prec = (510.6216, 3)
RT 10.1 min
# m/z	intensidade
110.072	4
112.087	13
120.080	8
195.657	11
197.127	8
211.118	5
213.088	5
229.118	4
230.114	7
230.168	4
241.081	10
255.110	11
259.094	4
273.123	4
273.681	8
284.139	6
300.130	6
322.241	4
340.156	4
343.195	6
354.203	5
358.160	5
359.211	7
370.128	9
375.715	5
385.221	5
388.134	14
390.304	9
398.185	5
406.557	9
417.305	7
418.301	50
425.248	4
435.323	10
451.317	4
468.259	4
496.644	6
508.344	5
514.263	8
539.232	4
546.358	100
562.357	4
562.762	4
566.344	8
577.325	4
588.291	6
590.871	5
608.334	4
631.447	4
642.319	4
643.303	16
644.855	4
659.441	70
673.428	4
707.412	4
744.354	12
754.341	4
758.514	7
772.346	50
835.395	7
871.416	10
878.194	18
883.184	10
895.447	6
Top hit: [+304.2071]-IQLVEEELD[-18.0106]R (80%); alternatively something unlisted (20%)
Ion assignments: 546.358 = b2, 659.441 = b3, 418.301 = b1, 772.346 = y6, 643.303 = y5, 388.134 = int EEE, 112.087 = imm R-17, 255.110 = y2-17, 241.081 = int EE-18, 871.416 = y7, 370.128 = int EEE-18, 390.304 = a1, 514.263 = y4, 758.514 = b4, 385.221 = y3, 358.160 = int VEE, 229.118 = int VE, 631.447 = a3, 259.094 = int EE, 754.341 = y6-18

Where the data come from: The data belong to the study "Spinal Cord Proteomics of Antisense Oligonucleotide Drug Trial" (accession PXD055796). Source species: Homo sapiens. Sample conditions: run type: fraction series; material: spinal cord tissue; extract: high-pH reversed-phase peptide fraction; fraction: 62. Proteins were cut into peptides with trypsin. Instrument: Orbitrap Astral; fragmentation: HCD.